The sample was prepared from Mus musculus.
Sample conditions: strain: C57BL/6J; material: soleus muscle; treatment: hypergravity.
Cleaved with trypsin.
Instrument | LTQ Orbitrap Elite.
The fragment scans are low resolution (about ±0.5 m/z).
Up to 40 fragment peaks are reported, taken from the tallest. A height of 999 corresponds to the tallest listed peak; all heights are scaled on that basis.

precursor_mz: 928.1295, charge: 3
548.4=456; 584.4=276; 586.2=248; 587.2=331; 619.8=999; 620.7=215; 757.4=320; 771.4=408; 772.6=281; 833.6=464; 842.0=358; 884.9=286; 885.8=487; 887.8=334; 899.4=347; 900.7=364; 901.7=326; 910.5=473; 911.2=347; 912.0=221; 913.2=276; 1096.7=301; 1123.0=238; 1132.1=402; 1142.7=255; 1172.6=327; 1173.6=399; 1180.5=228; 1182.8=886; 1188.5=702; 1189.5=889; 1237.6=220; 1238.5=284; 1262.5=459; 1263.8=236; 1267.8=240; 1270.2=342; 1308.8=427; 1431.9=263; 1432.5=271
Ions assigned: {"833.6": "y7", "1172.6": "y10 +PEL", "1431.9": "y13 +GSD", "910.5": "b6", "584.4": "b8 2+ +EQ", "1238.5": "b9 +A", "619.8": "b9 2+", "1096.7": "b18 2+", "1132.1": "b19 2+ +A", "1188.5": "b20 2+ +L", "1270.2": "b21 2+ +Y", "1123.0": "b19-H2O 2+"}
Peptide matches:
#1 (+57.02)-YYRSPWEQAIGSDPELLEALYPK (confidence 35%)
Measured neutral mass: 2781.367 Da